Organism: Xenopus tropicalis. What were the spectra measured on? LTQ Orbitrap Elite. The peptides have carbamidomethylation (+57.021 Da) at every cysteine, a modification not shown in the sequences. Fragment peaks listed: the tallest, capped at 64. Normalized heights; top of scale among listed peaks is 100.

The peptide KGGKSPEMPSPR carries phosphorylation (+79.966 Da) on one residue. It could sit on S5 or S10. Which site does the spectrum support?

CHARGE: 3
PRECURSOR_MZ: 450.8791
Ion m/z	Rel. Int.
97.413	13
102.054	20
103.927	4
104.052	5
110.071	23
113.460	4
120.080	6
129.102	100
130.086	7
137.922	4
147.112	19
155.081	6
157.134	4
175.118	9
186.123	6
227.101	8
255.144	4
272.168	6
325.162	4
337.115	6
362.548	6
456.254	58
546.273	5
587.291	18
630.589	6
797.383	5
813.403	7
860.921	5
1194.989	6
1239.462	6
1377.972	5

The site is S5, that is, KGGKS(+79.97)PEMPSPR. The signal assigned to y4 at 456.254, y5 at 587.291 and y7 at 813.403 is compatible with S5 and not with S10.

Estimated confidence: 99%
Identified fragments: {"175.118": "y1", "272.168": "y2", "456.254": "y4", "587.291": "y5", "813.403": "y7", "186.123": "b2", "255.144": "y2-NH3", "797.383": "b8-H3PO4", "102.054": "E immonium", "104.052": "M immonium"}